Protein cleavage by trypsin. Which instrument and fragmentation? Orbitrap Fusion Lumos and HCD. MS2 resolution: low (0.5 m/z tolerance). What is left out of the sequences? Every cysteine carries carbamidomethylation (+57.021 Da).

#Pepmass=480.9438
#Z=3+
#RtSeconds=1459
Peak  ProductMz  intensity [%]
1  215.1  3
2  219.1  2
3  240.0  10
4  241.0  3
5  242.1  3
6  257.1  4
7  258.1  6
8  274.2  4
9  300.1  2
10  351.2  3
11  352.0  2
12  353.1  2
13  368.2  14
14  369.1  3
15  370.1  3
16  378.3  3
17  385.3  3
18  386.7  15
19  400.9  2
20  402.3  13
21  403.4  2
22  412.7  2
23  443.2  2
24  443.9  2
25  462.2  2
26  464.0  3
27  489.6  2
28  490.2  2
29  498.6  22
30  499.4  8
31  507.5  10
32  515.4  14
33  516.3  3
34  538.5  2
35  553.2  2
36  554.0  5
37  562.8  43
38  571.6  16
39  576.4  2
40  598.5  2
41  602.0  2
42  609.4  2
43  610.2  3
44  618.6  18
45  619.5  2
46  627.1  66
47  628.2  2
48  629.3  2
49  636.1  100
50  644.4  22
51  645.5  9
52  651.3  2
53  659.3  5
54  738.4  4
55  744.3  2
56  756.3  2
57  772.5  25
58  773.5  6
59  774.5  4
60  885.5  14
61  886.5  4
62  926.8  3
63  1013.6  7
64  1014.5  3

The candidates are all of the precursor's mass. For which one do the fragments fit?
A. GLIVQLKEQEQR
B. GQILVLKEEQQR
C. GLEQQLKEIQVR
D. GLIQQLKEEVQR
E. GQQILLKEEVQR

(C)
Matched ions (b and y): 1 for A, 4 for B, 16 for C, 4 for D and 4 for E.

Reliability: very high, 99%
Peak labels:
m/z 274.2: y2
m/z 385.3: y3-NH3
m/z 386.7: y6 2+
m/z 402.3: y3
m/z 403.4: y3 isotope
m/z 443.2: y7 2+
m/z 507.5: y8 2+
m/z 515.4: y4
m/z 516.3: y4 isotope
m/z 571.6: y9 2+
m/z 627.1: y10-H2O 2+
m/z 636.1: y10 2+
m/z 644.4: y5
m/z 645.5: y5 isotope
m/z 772.5: y6
m/z 773.5: y6 isotope
m/z 885.5: y7
m/z 886.5: y7 isotope
m/z 1013.6: y8
m/z 1014.5: y8 isotope